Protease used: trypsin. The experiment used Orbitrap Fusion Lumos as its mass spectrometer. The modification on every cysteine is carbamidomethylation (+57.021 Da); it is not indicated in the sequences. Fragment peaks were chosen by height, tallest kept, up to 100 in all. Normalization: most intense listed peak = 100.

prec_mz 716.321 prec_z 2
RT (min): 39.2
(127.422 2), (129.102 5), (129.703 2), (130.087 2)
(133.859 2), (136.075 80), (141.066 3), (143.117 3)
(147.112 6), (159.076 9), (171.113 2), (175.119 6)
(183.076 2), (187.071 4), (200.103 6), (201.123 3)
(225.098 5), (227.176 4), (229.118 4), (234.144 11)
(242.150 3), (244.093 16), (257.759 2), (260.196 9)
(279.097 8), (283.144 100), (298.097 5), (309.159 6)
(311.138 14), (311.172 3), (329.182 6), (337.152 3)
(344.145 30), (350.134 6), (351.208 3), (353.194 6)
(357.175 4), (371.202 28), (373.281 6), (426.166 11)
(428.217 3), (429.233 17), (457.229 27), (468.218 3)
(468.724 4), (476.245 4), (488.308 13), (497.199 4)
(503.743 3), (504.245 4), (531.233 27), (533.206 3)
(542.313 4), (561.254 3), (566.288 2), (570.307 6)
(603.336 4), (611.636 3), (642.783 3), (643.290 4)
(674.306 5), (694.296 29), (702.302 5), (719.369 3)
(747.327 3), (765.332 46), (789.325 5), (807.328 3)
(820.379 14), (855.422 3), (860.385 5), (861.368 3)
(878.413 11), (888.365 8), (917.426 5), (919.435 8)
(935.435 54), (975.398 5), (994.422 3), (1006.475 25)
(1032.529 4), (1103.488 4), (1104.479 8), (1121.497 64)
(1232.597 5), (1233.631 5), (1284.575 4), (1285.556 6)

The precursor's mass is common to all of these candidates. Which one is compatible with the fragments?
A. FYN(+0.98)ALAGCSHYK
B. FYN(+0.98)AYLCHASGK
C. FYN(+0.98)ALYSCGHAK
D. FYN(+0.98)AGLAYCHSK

D fits best.

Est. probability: 99%
Fragment assignments: 129.102 is y1-H2O | 130.087 is y1-NH3 | 136.075 is imm(Y) | 143.117 is internal-GL-CO | 147.112 is y1 | 159.076 is internal-N(+0.98)A-CO | 171.113 is internal-GL | 187.071 is internal-N(+0.98)A | 225.098 is internal-HS | 234.144 is y2 | 242.150 is internal-AGL | 244.093 is internal-N(+0.98)AG | 279.097 is internal-YN(+0.98) | 283.144 is a2 | 298.097 is internal-CH | 311.138 is b2 | 350.134 is internal-YN(+0.98)A | 353.194 is y3-H2O | 357.175 is internal-N(+0.98)AGL | 371.202 is y3 | 426.166 is b3 | 468.218 is y8++ | 497.199 is b4 | 503.743 is y9++ | 504.245 is y9++ M+1 | 531.233 is y4 | 561.254 is y10++ | 642.783 is y11++ | 643.290 is y11++ M+1 | 694.296 is y5 | 747.327 is y6-H2O | 765.332 is y6 | 878.413 is y7 | 917.426 is y8-H2O | 935.435 is y8 | 1006.475 is y9 | 1103.488 is y10-H2O | 1104.479 is y10-NH3 | 1121.497 is y10 | 1284.575 is y11